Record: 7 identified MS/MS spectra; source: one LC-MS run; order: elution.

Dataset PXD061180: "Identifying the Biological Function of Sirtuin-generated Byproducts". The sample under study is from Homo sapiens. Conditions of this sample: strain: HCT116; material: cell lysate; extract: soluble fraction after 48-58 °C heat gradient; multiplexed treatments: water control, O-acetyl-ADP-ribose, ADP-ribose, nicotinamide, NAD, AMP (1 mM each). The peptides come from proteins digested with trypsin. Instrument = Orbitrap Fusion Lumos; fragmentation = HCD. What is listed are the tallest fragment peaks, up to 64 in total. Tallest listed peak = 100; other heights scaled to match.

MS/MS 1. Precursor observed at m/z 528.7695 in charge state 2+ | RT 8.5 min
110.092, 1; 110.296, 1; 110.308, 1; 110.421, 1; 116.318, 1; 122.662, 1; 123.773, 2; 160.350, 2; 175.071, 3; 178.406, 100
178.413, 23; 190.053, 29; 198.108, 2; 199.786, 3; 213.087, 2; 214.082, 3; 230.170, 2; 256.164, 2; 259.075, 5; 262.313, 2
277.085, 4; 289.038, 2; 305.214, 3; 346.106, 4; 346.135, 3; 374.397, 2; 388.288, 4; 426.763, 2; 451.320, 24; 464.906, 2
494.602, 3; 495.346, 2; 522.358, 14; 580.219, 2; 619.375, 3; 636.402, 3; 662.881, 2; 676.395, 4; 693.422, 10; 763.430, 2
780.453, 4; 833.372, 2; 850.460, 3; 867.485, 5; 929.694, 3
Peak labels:
mz,ion
190.053,b1
213.087,b2-CH4SO
259.075,b2-H2O
277.085,b2
305.214,whole tag
346.106,b3-H2O
346.135,SSGN internal
451.320,y1
522.358,y2
619.375,y3-NH3
636.402,y3
676.395,y4-NH3
693.422,y4
763.430,y5-NH3
780.453,y5
850.460,y6-NH3
867.485,y6
Rank 1: [+42.0106]-M[+15.9949]SSGNAK[+304.2071]
Match probability: 99%
Also possible: n/a
Calculated monoisotopic mass: 1055.5242 Da
Matched intensity: 41%

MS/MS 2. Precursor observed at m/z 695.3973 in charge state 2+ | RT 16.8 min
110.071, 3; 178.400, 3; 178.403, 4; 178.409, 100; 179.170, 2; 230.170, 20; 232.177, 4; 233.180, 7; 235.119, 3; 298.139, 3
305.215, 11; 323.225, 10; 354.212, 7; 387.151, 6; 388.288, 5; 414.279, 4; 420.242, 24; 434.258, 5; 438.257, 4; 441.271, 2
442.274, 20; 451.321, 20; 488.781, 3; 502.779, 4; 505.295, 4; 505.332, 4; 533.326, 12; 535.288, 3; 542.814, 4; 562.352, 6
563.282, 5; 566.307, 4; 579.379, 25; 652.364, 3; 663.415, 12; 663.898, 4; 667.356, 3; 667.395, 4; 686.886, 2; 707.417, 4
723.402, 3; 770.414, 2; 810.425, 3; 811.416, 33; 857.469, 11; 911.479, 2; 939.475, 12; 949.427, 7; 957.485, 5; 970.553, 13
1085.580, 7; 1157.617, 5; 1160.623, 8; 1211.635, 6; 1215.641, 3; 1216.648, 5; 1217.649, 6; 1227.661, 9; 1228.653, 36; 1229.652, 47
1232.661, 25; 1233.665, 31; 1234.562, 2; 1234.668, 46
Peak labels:
mz,ion
305.215,whole tag
434.258,b1
451.321,y1
505.295,b2
562.352,y2-H2O
652.364,b3
667.395,y3
686.886,p-NH3^2
723.402,b4
810.425,b5
911.479,a6
939.475,b6
Rank 1: [+304.2071]-EAFASEK[+304.2071]
Match probability: 90%
Also possible: n/a
Calculated monoisotopic mass: 1388.7797 Da
Matched intensity: 11%

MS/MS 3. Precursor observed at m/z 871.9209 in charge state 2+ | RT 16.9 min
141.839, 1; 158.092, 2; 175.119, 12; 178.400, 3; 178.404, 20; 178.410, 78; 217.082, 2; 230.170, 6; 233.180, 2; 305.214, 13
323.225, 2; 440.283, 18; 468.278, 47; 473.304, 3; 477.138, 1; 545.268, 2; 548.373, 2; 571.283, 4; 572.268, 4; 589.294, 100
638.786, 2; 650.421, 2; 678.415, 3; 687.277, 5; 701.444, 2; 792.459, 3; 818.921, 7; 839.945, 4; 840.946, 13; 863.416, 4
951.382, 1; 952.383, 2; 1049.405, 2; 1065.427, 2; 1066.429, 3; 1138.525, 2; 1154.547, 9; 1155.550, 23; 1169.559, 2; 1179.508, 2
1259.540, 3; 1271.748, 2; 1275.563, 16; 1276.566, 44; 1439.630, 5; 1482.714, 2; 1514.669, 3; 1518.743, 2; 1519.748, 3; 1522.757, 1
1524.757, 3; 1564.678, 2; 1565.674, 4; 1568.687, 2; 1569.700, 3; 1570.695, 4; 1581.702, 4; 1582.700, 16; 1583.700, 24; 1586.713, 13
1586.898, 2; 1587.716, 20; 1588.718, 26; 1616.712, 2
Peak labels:
mz,ion
158.092,y1-NH3
175.119,y1
305.214,whole tag
440.283,a1
468.278,b1
477.138,NC[+57.0215]SD internal
571.283,y5-H2O
572.268,y5-NH3
589.294,y5
650.421,a3
678.415,b3
687.277,PLNC[+57.0215]SD internal
792.459,b4
951.382,y8
952.383,y8 13C
1065.427,y9
1154.547,b7
1275.563,y11
Rank 1: [+304.2071]-YPLNC[+57.0215]SDPTSER
Match probability: 90%
Also possible: n/a
Calculated monoisotopic mass: 1741.8266 Da
Matched intensity: 40%

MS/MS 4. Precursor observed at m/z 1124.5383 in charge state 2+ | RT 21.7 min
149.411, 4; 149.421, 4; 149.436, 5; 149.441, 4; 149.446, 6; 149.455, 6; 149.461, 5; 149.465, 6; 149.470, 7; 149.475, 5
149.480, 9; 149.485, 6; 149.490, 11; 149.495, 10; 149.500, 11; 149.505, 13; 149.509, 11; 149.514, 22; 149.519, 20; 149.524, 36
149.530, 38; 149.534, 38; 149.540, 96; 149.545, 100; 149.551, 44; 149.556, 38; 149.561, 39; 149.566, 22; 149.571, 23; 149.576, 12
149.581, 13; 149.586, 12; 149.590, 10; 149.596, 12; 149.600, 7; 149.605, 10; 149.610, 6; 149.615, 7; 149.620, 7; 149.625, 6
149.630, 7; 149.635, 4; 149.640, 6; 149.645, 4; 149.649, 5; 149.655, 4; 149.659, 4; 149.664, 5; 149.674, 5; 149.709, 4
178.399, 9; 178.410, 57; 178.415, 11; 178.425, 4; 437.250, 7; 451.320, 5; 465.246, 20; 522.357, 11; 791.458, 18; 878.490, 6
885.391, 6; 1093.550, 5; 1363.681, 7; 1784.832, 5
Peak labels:
mz,ion
437.250,a1
451.320,y1
465.246,b1
522.357,y2
791.458,y5
878.490,y6
885.391,b4
1363.681,y10
Rank 1: [+304.2071]-C[+57.0215]PYC[+57.0215]PMEQSPGDAK[+304.2071]
Match probability: 90%
Also possible: n/a
Calculated monoisotopic mass: 2247.0619 Da
Matched intensity: 8%

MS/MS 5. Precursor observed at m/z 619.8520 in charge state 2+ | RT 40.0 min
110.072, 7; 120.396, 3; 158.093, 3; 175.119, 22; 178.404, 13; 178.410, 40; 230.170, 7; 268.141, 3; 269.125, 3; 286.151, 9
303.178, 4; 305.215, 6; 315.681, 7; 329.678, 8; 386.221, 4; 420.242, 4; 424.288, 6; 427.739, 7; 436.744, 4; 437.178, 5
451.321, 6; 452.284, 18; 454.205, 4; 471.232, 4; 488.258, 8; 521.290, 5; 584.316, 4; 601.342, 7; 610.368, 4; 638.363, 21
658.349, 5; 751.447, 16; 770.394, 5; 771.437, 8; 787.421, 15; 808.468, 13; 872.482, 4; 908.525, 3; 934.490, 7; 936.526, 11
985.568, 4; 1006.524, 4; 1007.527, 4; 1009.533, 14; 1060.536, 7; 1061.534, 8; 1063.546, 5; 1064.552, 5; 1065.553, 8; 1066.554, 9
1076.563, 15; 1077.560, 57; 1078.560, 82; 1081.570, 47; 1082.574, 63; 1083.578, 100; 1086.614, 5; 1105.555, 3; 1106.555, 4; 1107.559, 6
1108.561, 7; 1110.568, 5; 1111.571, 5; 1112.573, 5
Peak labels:
mz,ion
158.093,y1-NH3
175.119,y1
286.151,y2-NH3
303.178,y2
305.215,whole tag
424.288,a1
452.284,b1
471.232,y4-NH3
488.258,y4
584.316,y5-NH3
601.342,y5
610.368,a2
638.363,b2
751.447,b3
770.394,y6-NH3
787.421,y6
808.468,b4
936.526,b5
Rank 1: [+304.2071]-FWLGQQR
Match probability: 99%
Also possible: n/a
Calculated monoisotopic mass: 1237.6892 Da
Matched intensity: 22%

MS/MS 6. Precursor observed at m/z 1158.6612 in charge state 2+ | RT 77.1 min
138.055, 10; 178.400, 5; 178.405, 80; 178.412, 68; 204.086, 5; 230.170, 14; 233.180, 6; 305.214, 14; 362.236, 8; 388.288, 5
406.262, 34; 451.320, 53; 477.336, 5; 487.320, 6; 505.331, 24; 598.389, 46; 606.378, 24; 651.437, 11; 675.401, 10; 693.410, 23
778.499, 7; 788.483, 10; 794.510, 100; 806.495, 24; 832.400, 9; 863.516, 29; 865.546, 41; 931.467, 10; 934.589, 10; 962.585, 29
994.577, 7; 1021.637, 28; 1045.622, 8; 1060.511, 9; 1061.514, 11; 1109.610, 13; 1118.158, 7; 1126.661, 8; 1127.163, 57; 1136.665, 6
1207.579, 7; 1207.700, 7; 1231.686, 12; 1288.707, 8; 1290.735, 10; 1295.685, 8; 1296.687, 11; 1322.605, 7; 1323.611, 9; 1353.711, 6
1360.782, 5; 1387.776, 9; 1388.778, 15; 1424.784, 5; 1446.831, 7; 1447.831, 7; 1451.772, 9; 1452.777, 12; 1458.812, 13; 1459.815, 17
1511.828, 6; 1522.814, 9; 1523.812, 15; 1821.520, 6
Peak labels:
mz,ion
305.214,whole tag
406.262,b1
451.320,y1
477.336,a2
487.320,b2-H2O
505.331,b2
598.389,y2
606.378,b3
675.401,b4-H2O
693.410,b4
778.499,a5
788.483,b5-H2O
794.510,y4
806.495,b5
863.516,b6
865.546,y5
934.589,a7
962.585,b7
1021.637,y7
1045.622,b8-CH4SO
1109.610,b8
1126.661,p-CH4SO^2
1136.665,y8
1207.700,y9
1231.686,b10-CH4SO
1288.707,b11-CH4SO
1290.735,y10-CH4SO
1295.685,b10
1296.687,b10 13C
1387.776,b12-CH4SO
1388.778,b12-CH4SO 13C
1446.831,y12-CH4SO
1447.831,y12-CH4SO 13C
1451.772,b12
1452.777,b12 13C
1458.812,b13-CH4SO
1459.815,b13-CH4SO 13C
1522.814,b13
1523.812,b13 13C
Rank 1: [+304.2071]-TVTSLGVM[+15.9949]ADGVAPVFK[+304.2071]
Match probability: 99%
Also possible: n/a
Calculated monoisotopic mass: 2315.3056 Da
Matched intensity: 66%

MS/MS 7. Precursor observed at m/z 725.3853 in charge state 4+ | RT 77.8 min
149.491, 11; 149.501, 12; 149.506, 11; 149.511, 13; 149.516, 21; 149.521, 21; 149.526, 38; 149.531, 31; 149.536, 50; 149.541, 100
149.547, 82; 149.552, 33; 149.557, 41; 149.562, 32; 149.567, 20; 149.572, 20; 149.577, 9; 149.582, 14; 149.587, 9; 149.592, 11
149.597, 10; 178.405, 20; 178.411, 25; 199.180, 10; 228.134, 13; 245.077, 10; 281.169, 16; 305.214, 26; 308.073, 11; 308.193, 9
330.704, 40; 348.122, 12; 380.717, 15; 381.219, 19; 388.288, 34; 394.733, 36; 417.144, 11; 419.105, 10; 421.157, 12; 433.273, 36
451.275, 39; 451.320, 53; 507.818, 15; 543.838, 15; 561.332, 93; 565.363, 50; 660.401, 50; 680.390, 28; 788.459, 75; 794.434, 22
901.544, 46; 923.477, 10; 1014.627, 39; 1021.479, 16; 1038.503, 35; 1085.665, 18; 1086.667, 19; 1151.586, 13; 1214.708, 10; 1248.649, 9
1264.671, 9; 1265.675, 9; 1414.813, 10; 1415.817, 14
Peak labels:
mz,ion
305.214,whole tag
348.122,AEM[+15.9949] internal
421.157,M[+15.9949]C[+57.0215]I internal
433.273,b1
451.320,y1
561.332,b2
565.363,y2
660.401,b3
680.390,y3
788.459,b4
794.434,y4
901.544,b5
923.477,y5
1014.627,b6
1021.479,y6-NH3
1038.503,y6
1085.665,b7
1086.667,b7 13C
1151.586,y7
1214.708,b8
1264.671,y8
1265.675,y8 13C
Rank 1: [+304.2071]-QQVQLLAEM[+15.9949]C[+57.0215]ILIDENDNK[+304.2071]
Match probability: 99%
Also possible: n/a
Calculated monoisotopic mass: 2897.5124 Da
Matched intensity: 41%